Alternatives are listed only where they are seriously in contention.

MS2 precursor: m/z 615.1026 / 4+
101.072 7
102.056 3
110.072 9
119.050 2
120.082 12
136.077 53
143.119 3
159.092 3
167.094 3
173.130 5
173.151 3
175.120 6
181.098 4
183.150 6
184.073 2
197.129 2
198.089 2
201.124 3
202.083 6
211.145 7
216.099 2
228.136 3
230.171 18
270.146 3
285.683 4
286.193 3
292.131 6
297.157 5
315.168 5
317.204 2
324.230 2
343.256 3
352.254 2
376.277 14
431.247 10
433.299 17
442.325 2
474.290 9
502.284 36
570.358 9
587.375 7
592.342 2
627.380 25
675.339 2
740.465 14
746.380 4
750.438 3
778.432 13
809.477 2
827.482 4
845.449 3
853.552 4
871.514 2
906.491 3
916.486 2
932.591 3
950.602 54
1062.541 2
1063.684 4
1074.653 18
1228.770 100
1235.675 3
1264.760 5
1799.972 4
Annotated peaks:
m/z 101.072: immonium Q
m/z 110.072: immonium H
m/z 136.077: immonium Y
m/z 173.130: SI-CO internal
m/z 183.150: LP-CO internal
m/z 184.073: NS-H2O internal
m/z 198.089: QS-H2O internal
m/z 201.124: SI internal
m/z 202.083: NS internal
m/z 211.145: LP internal
m/z 216.099: QS internal
m/z 228.136: IN internal
m/z 230.171: whole tag
m/z 285.683: y3++
m/z 292.131: YQ internal
m/z 297.157: SIN-H2O internal
m/z 315.168: SIN internal
m/z 317.204: b1
m/z 324.230: LPL internal
m/z 376.277: y1
m/z 431.247: b2
m/z 433.299: y2
m/z 474.290: a3
m/z 502.284: b3
m/z 570.358: y3
m/z 627.380: y4
m/z 740.465: y5
m/z 750.438: a5
m/z 778.432: b5
m/z 853.552: y6
m/z 906.491: b6
m/z 950.602: y7
m/z 1062.541: b8-H2O
m/z 1063.684: y8
m/z 1264.760: y10
Best candidate: [TMT6plex]-SNALYQSSINSLPLLGHGK[TMT6plex] (very high)
Cleavages seen: 14 of 18; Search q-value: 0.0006; Protein's organism: Cupriavidus necator; Order not fixed by the main ion series: L4-Y5, S7-I9, N10-S11

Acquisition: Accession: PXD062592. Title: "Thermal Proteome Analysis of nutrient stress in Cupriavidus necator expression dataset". Sample species: Cupriavidus necator H16. Proteolytic enzyme: trypsin. Source instrument: Q Exactive. Processing: isotope clusters collapsed and converted to charge 1; other peaks left as measured.